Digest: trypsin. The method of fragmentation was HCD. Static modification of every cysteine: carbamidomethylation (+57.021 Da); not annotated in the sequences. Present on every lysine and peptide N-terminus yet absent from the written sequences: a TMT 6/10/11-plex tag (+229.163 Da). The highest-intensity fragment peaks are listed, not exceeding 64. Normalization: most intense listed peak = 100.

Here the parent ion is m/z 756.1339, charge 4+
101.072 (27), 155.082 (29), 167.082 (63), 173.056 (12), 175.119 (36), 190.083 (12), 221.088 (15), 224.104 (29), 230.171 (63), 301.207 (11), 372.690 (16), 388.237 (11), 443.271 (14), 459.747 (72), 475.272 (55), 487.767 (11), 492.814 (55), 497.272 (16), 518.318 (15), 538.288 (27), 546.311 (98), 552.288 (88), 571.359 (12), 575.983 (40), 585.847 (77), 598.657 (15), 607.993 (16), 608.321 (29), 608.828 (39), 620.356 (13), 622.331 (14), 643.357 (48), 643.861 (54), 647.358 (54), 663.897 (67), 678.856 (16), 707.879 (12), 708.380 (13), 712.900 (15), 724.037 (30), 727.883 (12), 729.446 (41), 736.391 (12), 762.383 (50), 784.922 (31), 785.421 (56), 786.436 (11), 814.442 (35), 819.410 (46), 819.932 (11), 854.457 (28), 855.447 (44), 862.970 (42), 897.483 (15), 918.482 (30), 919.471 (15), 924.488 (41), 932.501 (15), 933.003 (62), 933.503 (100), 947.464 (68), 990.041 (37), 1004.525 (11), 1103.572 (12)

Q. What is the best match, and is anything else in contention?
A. ASSATDGQLAS[Phospho]PGENGEVRPGQAKR (99%)

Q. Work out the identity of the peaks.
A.
m/z 546.31: b4
m/z 947.46: b8
m/z 663.90: y10++
m/z 230.17: cleaved tag
m/z 475.27: b3
m/z 647.36: b5
m/z 762.38: b6
m/z 819.41: b7
m/z 175.12: y1
m/z 101.07: Imm-Q
m/z 919.47: a8
m/z 518.32: a4
m/z 932.50: y16-H3PO4++
m/z 388.24: b2
m/z 301.21: b1

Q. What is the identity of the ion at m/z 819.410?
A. You are looking at b7 at m/z 819.410, which corresponds to the first 7 residues (ASSATDG), charge 1+.

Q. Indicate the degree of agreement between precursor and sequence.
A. That is an error of -0.6 ppm, since the calculated m/z is 756.1343.